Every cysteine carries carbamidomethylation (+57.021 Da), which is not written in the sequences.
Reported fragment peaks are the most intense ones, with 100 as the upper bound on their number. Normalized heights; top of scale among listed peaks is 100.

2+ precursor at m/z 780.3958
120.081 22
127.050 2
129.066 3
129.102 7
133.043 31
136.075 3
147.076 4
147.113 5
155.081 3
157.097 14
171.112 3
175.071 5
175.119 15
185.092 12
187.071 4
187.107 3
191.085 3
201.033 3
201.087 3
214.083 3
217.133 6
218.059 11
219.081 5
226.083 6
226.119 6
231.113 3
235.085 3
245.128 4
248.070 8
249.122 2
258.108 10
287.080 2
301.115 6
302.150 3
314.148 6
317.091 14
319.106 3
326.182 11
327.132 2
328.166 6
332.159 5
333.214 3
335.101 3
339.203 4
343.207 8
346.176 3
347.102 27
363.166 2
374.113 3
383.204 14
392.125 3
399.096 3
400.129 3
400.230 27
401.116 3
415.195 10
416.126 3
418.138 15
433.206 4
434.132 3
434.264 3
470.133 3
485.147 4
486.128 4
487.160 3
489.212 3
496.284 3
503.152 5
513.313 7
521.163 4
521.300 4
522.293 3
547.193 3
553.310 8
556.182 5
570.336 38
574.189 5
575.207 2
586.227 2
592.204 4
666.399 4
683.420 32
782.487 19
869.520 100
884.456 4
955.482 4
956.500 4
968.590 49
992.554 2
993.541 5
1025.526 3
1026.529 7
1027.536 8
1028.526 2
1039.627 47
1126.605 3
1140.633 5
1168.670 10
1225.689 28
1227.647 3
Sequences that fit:
1) SSCGEAVSVLGLGPAR (prob. 0.99)
Modified residues: only the fixed ones | Calculated monoisotopic mass: 1558.7773 Da | Intensity explained: 69% | Observed mass: 1558.777 Da | Order taken from the database: P14-A15
Matched peaks: 175.119 (y1); 343.207 (y3); 400.230 (y4); 513.313 (y5); 570.336 (y6); 683.420 (y7); 782.487 (y8); 869.520 (y9); 968.590 (y10); 1039.627 (y11); 1168.670 (y12); 1225.689 (y13); 175.071 (b2); 335.101 (b3); 392.125 (b4); 521.163 (b5); 592.204 (b6); 326.182 (y3-17); 383.204 (y4-17); 496.284 (y5-17); 553.310 (y6-17); 666.399 (y7-17); 317.091 (b3-18); 374.113 (b4-18); 503.152 (b5-18); 574.189 (b6-18); 147.076 (a2); 155.081 (int GP); 171.112 (int AV); 187.071 (int GE); 187.107 (int VS); 201.087 (int EA); 218.059 (int CG); 226.119 (int GPA); 248.070 (int SC); 258.108 (int GEA); 339.203 (int LGPA); 347.102 (int CGE); 418.138 (int CGEA); 434.132 (int SCGE); 133.043 (imm. C(cam))

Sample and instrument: Sample details: run type: standard. Fragmented using HCD. The peptides are synthetic standards.